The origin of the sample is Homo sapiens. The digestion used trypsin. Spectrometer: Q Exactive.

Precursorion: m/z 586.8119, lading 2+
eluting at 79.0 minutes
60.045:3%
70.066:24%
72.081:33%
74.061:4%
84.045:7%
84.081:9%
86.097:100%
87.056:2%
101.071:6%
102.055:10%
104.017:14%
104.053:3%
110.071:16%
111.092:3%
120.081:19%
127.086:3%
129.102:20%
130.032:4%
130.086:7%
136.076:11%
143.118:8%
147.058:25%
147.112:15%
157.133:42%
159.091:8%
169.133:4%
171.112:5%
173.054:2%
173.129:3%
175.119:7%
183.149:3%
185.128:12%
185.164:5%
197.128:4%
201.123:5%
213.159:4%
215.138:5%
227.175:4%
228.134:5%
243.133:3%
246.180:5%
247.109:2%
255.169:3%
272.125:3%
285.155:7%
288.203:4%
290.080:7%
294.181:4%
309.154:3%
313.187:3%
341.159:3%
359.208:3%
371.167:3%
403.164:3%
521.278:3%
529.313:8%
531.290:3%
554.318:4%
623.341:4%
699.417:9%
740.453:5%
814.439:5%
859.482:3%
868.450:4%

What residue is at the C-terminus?
Lysine (K).

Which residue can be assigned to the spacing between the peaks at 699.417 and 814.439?
The gap comes to 115.022. The residue that fits is aspartate (D), residue mass 115.027.

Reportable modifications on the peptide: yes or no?
Yes, as follows: propionamide on C3.

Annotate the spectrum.
y1 +K: 147.112
y2 +V: 246.180
y4 +PW: 529.313
y6 +LG: 699.417
y7 +D: 814.439
b2 +AL: 185.128
y1-H2O: 129.102
y1-NH3: 130.086
y5-NH3++: 285.155
a2: 157.133
internal LG-CO: 143.118
internal LG: 171.112
internal C(pam)D: 290.080
internal GPW: 341.159
internal LC(pam)D: 403.164
immonium P: 70.066
immonium V: 72.081
immonium K-NH3: 84.081
immonium L/I: 86.097
immonium W: 159.091

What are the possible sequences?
{"ALC(pam)DLGPWVK": "confident, 99%"}

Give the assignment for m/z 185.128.
The annotation at m/z 185.128 is b2, which stands for the first 2 residues (AL), charge 1+.

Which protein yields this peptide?
Vitamin K epoxide reductase complex subunit 1-like protein 1 (VKORC1L1, Q8N0U8), residues 48 to 57.

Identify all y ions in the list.
y1, y2, y4, y6 and y7.

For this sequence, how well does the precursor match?
The m/z calculates to 586.8103, so the error is +2.8 ppm.